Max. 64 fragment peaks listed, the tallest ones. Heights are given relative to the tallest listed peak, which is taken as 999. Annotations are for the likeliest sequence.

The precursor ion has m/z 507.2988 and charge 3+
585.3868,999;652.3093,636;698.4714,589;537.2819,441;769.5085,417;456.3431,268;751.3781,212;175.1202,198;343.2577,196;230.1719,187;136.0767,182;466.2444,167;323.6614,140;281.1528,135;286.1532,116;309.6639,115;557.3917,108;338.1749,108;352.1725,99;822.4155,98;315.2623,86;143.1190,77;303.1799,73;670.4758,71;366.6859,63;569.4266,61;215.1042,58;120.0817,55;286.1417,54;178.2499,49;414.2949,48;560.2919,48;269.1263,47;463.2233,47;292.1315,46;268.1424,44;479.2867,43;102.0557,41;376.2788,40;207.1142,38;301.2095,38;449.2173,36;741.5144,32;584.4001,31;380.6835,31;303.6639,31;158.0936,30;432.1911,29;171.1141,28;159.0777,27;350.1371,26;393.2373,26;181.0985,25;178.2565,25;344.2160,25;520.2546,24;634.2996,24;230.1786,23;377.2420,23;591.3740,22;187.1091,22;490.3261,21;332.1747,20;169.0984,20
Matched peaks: 175.1202 -> y1+ | 303.1799 -> y2+ | 466.2444 -> y3+ | 537.2819 -> y4+ | 652.3093 -> y5+ | 751.3781 -> y6+ | 822.4155 -> y7+ | 343.2577 -> b1+ | 456.3431 -> b2+ | 585.3868 -> b3+ | 698.4714 -> b4+ | 769.5085 -> b5+ | 158.0936 -> y1-NH3+ | 286.1532 -> y2-NH3+ | 449.2173 -> y3-NH3+ | 520.2546 -> y4-NH3+ | 634.2996 -> y5-H2O+ | 315.2623 -> a1+ | 557.3917 -> a3+ | 670.4758 -> a4+ | 741.5144 -> a5+ | 143.1190 -> internal-AV-CO | 171.1141 -> internal-AV | 187.1091 -> internal-VD-CO | 215.1042 -> internal-VD | 286.1417 -> internal-AVD | 292.1315 -> internal-YQ | 350.1371 -> internal-DAY | 102.0557 -> immonium E | 136.0767 -> immonium Y | 230.1719 -> cleaved tag
Leading candidate: (+229.16)-ILELAVDAYQR
Match confidence: confident
PTMs: a TMT 6/10/11-plex tag on the N-terminus | Mass error: +9.0 ppm | Matched intensity: 78% | Cleavages seen: 10 of 10 | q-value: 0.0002 | Source protein: Carbon monoxide dehydrogenase (Dhaf_3792, B8FRP8) | Position in protein: 379-389 | Order taken from the database: none

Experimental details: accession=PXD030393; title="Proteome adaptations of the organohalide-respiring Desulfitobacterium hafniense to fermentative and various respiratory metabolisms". Sample species: Desulfitobacterium hafniense DCB-2. Conditions of this sample: strain: DCB-2; material: cells; extract: OFF-Gel peptide fraction; fraction: 01. Protease: trypsin. Fragmentation was carried out by HCD, with Orbitrap Fusion Lumos as the instrument.